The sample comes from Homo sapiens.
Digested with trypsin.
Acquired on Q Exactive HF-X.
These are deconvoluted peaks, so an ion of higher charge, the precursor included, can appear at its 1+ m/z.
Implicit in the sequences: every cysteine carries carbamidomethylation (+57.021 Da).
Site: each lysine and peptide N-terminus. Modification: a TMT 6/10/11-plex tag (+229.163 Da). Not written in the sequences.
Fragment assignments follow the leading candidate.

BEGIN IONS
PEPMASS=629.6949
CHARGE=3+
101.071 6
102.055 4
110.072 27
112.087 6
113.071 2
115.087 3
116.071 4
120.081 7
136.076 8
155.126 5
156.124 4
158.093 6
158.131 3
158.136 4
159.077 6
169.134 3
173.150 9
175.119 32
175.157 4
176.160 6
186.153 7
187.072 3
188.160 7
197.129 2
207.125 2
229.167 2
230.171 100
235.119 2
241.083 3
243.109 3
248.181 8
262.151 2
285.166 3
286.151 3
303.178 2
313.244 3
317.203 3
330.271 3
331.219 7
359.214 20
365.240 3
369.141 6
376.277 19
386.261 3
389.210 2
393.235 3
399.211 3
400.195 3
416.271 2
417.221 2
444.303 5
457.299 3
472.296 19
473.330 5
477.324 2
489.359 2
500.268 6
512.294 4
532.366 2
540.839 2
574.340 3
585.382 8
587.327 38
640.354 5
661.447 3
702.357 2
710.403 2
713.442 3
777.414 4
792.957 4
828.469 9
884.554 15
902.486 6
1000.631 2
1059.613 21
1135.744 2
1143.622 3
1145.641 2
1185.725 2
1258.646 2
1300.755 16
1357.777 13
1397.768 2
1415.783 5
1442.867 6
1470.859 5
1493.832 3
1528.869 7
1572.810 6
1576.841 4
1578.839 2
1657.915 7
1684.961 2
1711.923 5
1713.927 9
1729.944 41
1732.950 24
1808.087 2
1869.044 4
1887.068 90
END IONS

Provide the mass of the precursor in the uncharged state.
It comes to 1886.063 Da, via (m/z − 1.00728) × 3.

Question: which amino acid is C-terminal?
It is arginine (R).

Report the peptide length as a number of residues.
12 residues in total.

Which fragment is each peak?
| m/z | ion |
|---|---|
| 175.119 | y1 |
| 303.178 | y2 |
| 417.221 | y3 |
| 587.327 | y5 |
| 702.357 | y6 |
| 1059.613 | y7 |
| 1415.783 | y10 |
| 1528.869 | y11 |
| 359.214 | b1 |
| 472.296 | b2 |
| 585.382 | b3 |
| 713.442 | b4 |
| 828.469 | b5 |
| 1185.725 | b6 |
| 1300.755 | b7 |
| 1357.777 | b8 |
| 1470.859 | b9 |
| 792.957 | b10^2+ |
| 158.093 | y1-NH3 |
| 285.166 | y2-H2O |
| 286.151 | y2-NH3 |
| 399.211 | y3-H2O |
| 400.195 | y3-NH3 |
| 512.294 | y4-H2O |
| 1397.768 | y10-H2O |
| 331.219 | a1 |
| 444.303 | a2 |
| 1442.867 | a9 |
| 1887.068 | precursor |
| 101.071 | imm Q |
| 102.055 | imm E |
| 112.087 | imm R-NH3 |
| 230.171 | whole tag |

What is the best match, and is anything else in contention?
EILQDKDGLNQR
Assignment confidence: 0.99
Could also be: none

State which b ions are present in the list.
b1, b2, b3, b4, b5, b6, b7, b8, b9 and b10.

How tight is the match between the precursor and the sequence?
The deviation from the calculated m/z of 629.6948 is +0.1 ppm.

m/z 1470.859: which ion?
The annotation at m/z 1470.859 is b9, which stands for the first 9 residues (EILQDKDGL), charge 1+.

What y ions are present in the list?
y1, y2, y3, y5, y6, y7, y10 and y11.